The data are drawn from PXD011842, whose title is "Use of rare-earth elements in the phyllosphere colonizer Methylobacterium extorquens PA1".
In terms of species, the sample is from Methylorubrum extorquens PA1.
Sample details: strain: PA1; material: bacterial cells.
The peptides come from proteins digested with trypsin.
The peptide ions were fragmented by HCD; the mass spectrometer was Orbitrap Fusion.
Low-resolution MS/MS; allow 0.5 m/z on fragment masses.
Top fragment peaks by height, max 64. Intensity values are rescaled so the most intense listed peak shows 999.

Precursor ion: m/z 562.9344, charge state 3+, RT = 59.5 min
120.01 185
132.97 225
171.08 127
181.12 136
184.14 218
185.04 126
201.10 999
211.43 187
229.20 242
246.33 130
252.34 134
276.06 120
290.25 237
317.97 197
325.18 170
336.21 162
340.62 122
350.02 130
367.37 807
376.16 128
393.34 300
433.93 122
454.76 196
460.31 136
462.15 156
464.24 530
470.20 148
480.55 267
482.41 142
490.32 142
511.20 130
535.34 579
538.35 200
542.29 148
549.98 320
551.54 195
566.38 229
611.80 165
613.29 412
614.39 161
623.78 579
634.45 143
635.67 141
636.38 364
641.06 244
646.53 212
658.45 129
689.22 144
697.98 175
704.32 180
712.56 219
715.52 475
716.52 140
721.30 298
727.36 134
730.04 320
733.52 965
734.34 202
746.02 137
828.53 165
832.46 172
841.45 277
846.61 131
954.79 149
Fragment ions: 246.33: y2 +AR; 393.34: y3 +F; 464.24: y4 +A; 535.34: y5 +A; 636.38: y6 +T; 733.52: y7 +P; 367.37: y7++; 846.61: y8 +I; 549.98: y10++ +HD; 730.04: y13++ +C(cam)AE; 229.20: b2 +DL; 460.31: b4 +C(cam)A; 841.45: b7 +EHD; 712.56: b13-H2O++; 201.10: a2; 120.01: Imm-F; 734.34: y7 M+1
Match: DLC(cam)AEHDIPTAAFAR
Probability correct: 99%
Competing matches: none close
Modified residues: carbamidomethylation on C3
Chemical formula: C72H111N21O24S
Theoretical neutral mass: 1685.7832 Da
Backbone bonds with an ion: 10 of 14
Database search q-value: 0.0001
Protein match: Phosphoribosylamine--glycine ligase (purD, A0AAX3WDQ7)
Residues: 113-127
Measured neutral mass: 1685.781 Da
Order not fixed by the main ion series: D1-L2, C3-A4, H6-D7, A14-R15